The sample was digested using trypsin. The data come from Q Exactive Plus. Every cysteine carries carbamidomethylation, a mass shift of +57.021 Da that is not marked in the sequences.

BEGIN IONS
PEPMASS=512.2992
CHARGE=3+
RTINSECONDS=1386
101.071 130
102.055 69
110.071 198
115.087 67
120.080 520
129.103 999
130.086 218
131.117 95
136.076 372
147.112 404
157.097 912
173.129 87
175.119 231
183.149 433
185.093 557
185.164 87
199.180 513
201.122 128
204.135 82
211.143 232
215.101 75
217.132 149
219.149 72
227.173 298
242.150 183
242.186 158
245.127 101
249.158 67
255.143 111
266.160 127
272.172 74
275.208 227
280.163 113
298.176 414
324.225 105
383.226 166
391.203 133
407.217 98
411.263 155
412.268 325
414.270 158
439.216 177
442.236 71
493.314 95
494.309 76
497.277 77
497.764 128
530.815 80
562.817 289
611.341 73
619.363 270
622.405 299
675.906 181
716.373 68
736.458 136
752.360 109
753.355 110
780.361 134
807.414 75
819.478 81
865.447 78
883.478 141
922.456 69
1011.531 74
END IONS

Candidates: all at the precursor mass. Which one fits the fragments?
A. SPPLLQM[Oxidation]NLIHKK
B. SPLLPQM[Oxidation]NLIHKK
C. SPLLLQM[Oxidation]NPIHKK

SPLLLQM[Oxidation]NPIHKK, listed as C.

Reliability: confident, 99%
Peak identities:
147.112  y1
275.208  y2
412.268  y3
622.405  y5
736.458  y6
883.478  y7
442.236  y7^2+
1011.531  y8
562.817  y9^2+
619.363  y10^2+
675.906  y11^2+
185.093  b2
298.176  b3
411.263  b4
129.103  y1-18
130.086  y1-17
497.764  y8-17^2+
530.815  y9-64^2+
280.163  b3-18
157.097  a2
183.149  PL-28 internal
211.143  PL internal
242.150  LQ internal
266.160  HK internal
101.071  imm Q
110.071  imm H